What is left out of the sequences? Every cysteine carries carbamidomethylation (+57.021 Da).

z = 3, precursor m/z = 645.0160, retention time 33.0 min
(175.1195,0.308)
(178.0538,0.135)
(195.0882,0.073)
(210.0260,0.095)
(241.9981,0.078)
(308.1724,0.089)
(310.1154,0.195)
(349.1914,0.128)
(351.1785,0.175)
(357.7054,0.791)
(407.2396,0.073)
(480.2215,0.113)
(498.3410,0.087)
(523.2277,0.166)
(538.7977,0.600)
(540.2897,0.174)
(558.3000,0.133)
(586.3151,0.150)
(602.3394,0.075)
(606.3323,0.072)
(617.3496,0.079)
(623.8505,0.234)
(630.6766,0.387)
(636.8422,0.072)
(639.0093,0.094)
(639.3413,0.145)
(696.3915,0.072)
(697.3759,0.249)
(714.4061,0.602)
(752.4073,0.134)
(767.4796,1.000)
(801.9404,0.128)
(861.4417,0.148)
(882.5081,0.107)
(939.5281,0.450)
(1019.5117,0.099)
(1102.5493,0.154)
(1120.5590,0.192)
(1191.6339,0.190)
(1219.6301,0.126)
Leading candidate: [+43.0058]-MRVGVQFTGTVPGGATRR
Estimated confidence: highly likely
Mods: carbamylation on the N-terminus
Calculated mass: 1932.0112 Da
Intensity explained: 48%
Source protein: Uncharacterized protein (NITINOP_1487, A0A0S4KTJ8)
Location: 1-18
Organism: Candidatus Nitrospira
Precursor neutral mass: 1932.026 Da
Order not shown by the fragments: M1-R2, G4-V5, Q6-F7, T8-G9, G13-R17
Ion assignments:
(175.1195,0.308) "y1"
(178.0538,0.135) "?"
(195.0882,0.073) "?"
(210.0260,0.095) "?"
(241.9981,0.078) "?"
(308.1724,0.089) "?"
(310.1154,0.195) "?"
(349.1914,0.128) "y7-NH3++"
(351.1785,0.175) "?"
(357.7054,0.791) "y7++"
(407.2396,0.073) "y8++"
(480.2215,0.113) "?"
(498.3410,0.087) "?"
(523.2277,0.166) "?"
(538.7977,0.600) "?"
(540.2897,0.174) "int PGGATR"
(558.3000,0.133) "?"
(586.3151,0.150) "b5"
(602.3394,0.075) "?"
(606.3323,0.072) "?"
(617.3496,0.079) "y6"
(623.8505,0.234) "?"
(630.6766,0.387) "?"
(636.8422,0.072) "?"
(639.0093,0.094) "precursor-H2O+++"
(639.3413,0.145) "precursor-NH3+++"
(696.3915,0.072) "y7-H2O"
(697.3759,0.249) "y7-NH3"
(714.4061,0.602) "y7"
(752.4073,0.134) "y15++"
(767.4796,1.000) "?"
(801.9404,0.128) "y16++"
(861.4417,0.148) "b7"
(882.5081,0.107) "?"
(939.5281,0.450) "?"
(1019.5117,0.099) "b9"
(1102.5493,0.154) "b10-H2O"
(1120.5590,0.192) "b10"
(1191.6339,0.190) "a11"
(1219.6301,0.126) "b11"

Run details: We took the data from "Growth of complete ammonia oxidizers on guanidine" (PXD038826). This one is from Candidatus Nitrospira inopinata. The sample was digested using trypsin. How were the spectra acquired? On Q Exactive HF, using HCD.